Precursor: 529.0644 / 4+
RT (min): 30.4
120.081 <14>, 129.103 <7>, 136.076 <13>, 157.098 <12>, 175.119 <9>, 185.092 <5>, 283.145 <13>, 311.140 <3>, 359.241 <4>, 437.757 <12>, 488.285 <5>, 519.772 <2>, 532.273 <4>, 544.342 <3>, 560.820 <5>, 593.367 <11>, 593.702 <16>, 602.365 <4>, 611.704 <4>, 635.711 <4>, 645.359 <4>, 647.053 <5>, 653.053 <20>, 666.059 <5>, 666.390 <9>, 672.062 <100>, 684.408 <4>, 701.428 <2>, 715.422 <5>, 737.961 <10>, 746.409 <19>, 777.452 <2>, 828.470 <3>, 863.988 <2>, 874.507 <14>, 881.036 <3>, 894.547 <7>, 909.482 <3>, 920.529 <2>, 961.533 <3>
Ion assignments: no ion series assigned
Leading candidate: no confident match

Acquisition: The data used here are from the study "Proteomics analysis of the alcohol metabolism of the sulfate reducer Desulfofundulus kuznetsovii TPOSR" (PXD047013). Organism of origin: Desulfofundulus sp. TPOSR. The sample: strain: TPOSR (DSM 110707); genome: GCF_011393055.1; material: cells; treatment: lactate (20 mM) as electron donor; time: mid-exponential phase. Protease: trypsin. Instrument: Orbitrap Exploris 480 (fragmentation by HCD).